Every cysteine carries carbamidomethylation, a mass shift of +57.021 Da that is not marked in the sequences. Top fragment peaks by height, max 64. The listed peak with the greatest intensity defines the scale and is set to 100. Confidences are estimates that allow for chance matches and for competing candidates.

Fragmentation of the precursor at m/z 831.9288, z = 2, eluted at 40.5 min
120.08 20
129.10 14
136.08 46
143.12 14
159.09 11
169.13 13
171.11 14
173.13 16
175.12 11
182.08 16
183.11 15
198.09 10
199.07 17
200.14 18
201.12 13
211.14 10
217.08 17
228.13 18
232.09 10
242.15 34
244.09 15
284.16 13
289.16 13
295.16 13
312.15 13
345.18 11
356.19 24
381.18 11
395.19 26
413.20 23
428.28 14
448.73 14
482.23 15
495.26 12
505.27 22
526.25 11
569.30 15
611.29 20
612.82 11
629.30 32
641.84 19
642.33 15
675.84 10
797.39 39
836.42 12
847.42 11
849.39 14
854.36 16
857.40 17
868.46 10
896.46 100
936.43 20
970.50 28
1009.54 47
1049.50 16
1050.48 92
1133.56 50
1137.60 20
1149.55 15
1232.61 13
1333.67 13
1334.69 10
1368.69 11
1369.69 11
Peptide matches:
1. ESITVYSLQFGGYAK (0.90)
Chemical formula: C77H115N17O24
Precursor mass error: +7.8 ppm
Backbone bonds with an ion: 6 of 14
Stretches of unproven order: E1-S2, T4-V5, S7-Q9, G11-K15
Fragment ions:
1133.56,y10
136.08,imm(Y)
970.50,y9
413.20,b4-18
120.08,imm(F)
200.14,y2-18
199.07,b2-18
217.08,b2
642.33,y6
129.10,y1-18
201.12,y2-17
312.15,b3-18
1333.67,y12
495.26,y5

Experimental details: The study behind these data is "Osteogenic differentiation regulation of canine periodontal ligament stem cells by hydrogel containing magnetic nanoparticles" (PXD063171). Sample: Canis lupus lupus. Proteins were subjected to digestion with trypsin. The mass spectrometer used for acquisition was Q Exactive.